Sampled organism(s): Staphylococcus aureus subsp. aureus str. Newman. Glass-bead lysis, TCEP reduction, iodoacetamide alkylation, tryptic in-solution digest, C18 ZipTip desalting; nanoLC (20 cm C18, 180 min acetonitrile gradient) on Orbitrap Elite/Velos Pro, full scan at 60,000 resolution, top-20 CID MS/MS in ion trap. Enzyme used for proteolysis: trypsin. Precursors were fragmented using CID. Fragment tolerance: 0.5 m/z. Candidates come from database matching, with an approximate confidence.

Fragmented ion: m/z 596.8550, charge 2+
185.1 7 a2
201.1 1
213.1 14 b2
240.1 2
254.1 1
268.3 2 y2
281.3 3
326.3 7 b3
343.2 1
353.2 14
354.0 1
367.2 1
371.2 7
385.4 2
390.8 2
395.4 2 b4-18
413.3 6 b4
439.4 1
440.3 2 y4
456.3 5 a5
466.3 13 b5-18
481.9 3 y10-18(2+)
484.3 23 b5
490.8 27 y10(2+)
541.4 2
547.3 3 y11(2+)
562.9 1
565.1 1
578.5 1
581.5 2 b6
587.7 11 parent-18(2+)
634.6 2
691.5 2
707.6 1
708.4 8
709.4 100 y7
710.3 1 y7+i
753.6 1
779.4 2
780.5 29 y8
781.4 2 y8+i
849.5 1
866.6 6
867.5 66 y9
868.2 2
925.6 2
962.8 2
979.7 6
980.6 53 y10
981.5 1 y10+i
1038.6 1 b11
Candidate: VLISAPATGDLK(+8)
Reliability: firm
Mods: a heavy SILAC label on K12 | Elemental formula: C47[13C]6H93N11[15N]2O17 | Calculated mass: 1191.6954 Da | Matched intensity: 83% | Measured neutral mass: 1191.695 Da